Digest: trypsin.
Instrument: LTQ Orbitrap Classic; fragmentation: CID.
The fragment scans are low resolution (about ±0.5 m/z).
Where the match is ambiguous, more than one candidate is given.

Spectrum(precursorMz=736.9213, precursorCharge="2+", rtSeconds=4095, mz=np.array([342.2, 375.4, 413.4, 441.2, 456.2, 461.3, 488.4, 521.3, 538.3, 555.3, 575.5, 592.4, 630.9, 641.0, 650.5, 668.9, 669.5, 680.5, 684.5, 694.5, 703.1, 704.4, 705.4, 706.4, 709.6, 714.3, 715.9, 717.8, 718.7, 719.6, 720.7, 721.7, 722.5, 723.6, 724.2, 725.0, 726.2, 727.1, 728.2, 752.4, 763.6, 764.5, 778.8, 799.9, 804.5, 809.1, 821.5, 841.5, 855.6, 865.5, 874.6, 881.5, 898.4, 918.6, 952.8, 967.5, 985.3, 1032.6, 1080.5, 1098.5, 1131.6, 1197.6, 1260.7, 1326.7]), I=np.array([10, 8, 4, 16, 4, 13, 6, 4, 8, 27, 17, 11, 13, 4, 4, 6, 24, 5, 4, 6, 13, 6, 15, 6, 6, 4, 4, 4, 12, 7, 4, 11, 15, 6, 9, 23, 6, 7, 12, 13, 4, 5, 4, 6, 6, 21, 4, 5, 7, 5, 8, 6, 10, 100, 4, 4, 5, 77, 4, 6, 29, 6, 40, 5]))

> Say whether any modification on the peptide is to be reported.
Modifications to report: none.

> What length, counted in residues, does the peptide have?
Peptide length = 13 residues.

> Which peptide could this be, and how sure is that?
IVEVNPVFSIVEK (prob. 99%)

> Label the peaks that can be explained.
342.2 b3, 413.4 a4, 441.2 b4, 488.4 y4, 538.3 b5-NH3, 555.3 b5, 575.5 y5, 630.9 y11^2, 680.5 y12^2, 705.4 y6-NH3, 706.4 y6-NH3 isotope, 722.5 y6, 723.6 y6 isotope, 728.2 prec-H2O^2, 804.5 y7-NH3, 821.5 y7, 881.5 b8-NH3, 898.4 b8, 918.6 y8, 967.5 b9-H2O, 1032.6 y9, 1080.5 b10-H2O, 1131.6 y10, 1197.6 b11, 1260.7 y11, 1326.7 b12